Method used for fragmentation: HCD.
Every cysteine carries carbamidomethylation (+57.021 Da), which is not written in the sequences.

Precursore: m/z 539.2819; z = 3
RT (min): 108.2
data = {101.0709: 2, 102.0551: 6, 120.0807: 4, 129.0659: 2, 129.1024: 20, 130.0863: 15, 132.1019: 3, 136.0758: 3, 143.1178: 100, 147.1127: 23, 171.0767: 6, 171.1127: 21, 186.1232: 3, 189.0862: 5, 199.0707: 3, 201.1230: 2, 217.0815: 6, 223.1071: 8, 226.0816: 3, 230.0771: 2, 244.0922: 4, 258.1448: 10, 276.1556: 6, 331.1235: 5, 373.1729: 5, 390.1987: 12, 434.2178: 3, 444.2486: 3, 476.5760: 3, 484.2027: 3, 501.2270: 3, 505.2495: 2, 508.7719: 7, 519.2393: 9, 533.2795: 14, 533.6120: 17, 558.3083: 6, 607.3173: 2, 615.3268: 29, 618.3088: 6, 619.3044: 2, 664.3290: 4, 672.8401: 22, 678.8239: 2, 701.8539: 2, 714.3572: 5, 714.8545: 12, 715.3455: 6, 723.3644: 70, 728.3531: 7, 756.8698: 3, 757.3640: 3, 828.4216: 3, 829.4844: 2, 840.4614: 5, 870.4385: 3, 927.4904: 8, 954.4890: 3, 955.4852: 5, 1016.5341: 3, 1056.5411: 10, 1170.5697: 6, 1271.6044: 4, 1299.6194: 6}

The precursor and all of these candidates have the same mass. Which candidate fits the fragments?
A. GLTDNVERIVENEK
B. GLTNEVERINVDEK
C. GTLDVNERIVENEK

Final answer: A, GLTDNVERIVENEK. Matched b and y fragment ions: 14 for A, 5 for B and 10 for C.

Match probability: 99%
Matched peaks:
143.12,a2+
723.36,y12++
615.33,y10++
147.11,y1+
672.84,y11++
171.11,b2+
129.10,y1-H2O+
533.61,prec-H2O+++ iso1
130.09,y1-NH3+
533.28,prec-H2O+++
390.20,y3+
714.85,y12-NH3++
258.14,y2-H2O+
519.24,y4+
508.77,y8++
102.06,immonium E
217.08,TD internal
276.16,y2+
618.31,y5+
558.31,y9++
331.12,TDN internal
189.09,TD-CO internal
373.17,y3-NH3+
664.33,y11-NH3++
244.09,EN internal
501.23,b5+
199.07,TD-H2O internal
444.25,y7++
434.22,b8-H2O++
226.08,EN-H2O internal
484.20,b5-NH3+
1016.53,y8+
230.08,DN internal